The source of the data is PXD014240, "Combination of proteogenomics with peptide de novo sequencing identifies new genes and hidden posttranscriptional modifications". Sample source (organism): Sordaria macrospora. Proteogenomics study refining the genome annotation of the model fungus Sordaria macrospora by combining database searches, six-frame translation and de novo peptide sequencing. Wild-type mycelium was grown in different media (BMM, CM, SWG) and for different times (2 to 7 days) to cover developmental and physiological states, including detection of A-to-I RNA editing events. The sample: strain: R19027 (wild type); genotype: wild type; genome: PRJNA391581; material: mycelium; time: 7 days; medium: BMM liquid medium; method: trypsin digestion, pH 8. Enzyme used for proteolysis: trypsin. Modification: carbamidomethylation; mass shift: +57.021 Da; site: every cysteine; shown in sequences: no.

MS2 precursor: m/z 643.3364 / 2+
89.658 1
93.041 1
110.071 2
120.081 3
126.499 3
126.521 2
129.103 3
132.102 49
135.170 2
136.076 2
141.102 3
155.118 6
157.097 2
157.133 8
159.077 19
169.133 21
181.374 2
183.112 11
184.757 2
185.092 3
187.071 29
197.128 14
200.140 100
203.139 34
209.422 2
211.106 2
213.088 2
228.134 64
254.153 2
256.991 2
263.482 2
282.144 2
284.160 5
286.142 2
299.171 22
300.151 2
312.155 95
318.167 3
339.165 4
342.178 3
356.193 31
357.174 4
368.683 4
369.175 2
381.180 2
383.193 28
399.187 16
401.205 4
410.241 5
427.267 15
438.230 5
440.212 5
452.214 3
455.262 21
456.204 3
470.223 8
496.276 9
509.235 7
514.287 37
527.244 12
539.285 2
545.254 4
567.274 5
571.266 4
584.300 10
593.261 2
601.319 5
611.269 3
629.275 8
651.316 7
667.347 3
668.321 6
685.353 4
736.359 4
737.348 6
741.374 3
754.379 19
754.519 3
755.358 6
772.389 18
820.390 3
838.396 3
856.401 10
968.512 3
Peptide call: NIAGVETSPVDAL (firm)
Calculated monoisotopic mass: 1284.6561 Da | Error: +1.6 ppm | Backbone bonds with an ion: 10 of 12 | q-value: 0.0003 | Protein match: Large ribosomal subunit protein uL4 C-terminal domain-containing protein (SMACR_02606, A0A8S9A057) | Location: 226-238 | Protein's organism: Sordaria macrospora | Neutral mass: 1284.658 Da | Cleavage: one end was not made by the enzyme | Residues the ladder does not order: N1-I2, P9-V10
Peaks accounted for: {"200.140": "a2", "312.155": "internal-PVD", "228.134": "b2", "132.102": "y1", "514.287": "y5", "203.139": "y2", "356.193": "b4", "187.071": "internal-DA", "383.193": "internal-PVDA", "299.171": "b3", "169.133": "internal-PV-CO", "455.262": "b5", "159.077": "internal-DA-CO", "754.379": "b8-H2O", "772.389": "b8", "399.187": "internal-SPVD", "427.267": "a5", "197.128": "internal-PV", "584.300": "b6", "496.276": "y5-H2O", "755.358": "b8-NH3", "668.321": "b7-NH3", "601.319": "y6", "567.274": "b6-NH3", "284.160": "internal-SPV", "339.165": "b4-NH3", "685.353": "b7", "968.512": "b10", "185.092": "internal-SP", "318.167": "y3", "129.103": "internal-GV-CO", "667.347": "b7-H2O", "157.097": "internal-GV", "282.144": "b3-NH3", "286.142": "internal-GVE", "211.106": "b2-NH3"}